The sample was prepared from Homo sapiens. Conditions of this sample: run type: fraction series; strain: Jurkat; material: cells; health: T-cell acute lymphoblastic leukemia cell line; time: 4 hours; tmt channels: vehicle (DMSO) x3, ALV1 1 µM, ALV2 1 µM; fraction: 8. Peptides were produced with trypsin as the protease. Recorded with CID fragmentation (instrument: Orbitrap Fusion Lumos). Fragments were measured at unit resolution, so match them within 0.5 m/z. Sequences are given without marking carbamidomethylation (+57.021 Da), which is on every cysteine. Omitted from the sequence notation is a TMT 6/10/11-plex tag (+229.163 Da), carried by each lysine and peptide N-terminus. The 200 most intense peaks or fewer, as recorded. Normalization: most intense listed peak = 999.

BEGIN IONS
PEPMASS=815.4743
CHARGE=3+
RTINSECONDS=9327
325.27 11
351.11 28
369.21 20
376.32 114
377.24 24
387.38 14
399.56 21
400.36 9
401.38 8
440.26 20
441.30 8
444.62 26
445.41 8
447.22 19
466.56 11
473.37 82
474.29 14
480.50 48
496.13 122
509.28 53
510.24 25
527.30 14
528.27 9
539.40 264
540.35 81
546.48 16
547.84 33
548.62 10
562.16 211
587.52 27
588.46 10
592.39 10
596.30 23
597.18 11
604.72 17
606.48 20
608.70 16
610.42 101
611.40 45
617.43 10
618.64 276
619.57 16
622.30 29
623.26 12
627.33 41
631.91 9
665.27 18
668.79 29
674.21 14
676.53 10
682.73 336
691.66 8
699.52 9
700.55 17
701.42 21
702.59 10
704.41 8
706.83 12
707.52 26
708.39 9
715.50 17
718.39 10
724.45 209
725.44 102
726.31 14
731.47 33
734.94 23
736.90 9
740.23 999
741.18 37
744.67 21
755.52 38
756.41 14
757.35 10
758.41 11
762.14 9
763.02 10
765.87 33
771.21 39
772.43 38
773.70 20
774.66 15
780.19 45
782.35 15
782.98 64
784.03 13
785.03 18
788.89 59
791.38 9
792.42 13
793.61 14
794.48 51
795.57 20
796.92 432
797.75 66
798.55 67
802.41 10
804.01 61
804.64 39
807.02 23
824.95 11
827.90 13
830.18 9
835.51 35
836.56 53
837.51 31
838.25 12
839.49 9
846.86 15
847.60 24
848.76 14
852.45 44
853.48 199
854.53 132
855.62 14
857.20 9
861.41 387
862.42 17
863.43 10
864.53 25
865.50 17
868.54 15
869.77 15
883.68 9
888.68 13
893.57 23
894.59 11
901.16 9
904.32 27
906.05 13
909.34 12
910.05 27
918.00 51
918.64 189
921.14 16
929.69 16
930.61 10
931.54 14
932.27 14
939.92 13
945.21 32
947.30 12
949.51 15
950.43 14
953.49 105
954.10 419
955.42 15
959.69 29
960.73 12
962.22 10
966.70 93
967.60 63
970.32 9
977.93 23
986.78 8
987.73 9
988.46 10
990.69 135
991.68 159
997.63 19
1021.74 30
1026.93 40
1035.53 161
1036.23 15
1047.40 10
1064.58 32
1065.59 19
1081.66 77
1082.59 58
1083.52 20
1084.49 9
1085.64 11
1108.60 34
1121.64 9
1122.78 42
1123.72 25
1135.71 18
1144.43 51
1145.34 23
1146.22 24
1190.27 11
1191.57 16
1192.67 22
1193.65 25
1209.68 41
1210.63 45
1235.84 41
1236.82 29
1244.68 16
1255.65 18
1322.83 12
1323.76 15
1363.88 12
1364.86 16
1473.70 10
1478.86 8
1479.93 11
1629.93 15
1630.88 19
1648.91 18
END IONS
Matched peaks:
mz,ion
376.32,y_1
539.40,y_2
610.42,y_3
724.45,y_4
853.48,y_5
966.70,y_6
1081.66,y_7
1209.68,y_8
587.52,b_1
959.69,b_5
1122.78,b_6
562.16,b_6 2+
1235.84,b_7
618.64,b_7 2+
682.73,b_8 2+
740.23,b_9 2+
796.92,b_10 2+
861.41,b_11 2+
953.49,b_13 2+
1035.53,b_14 2+
835.51,y_5-H2O
1064.58,y_7-NH3
1192.67,y_8-NH3
377.24,y_1 isotope
540.35,y_2 isotope
588.46,b_1 isotope
611.40,y_3 isotope
725.44,y_4 isotope
854.53,y_5 isotope
960.73,b_5 isotope
967.60,y_6 isotope
1065.59,y_7-NH3 isotope
1082.59,y_7 isotope
1123.72,b_6 isotope
1236.82,b_7 isotope
Shortlist:
1. KITSAYLQDIENAYK, 0.99
Elemental formula: C103[13C]12H185N22[15N]3O32
Monoisotopic mass: 2443.3931 Da
Precursor error: +3.3 ppm
Explained intensity: 53%
Cleavages seen: 11 of 14
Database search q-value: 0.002
Observed mass: 2443.401 Da
Order taken from the database: I2-A5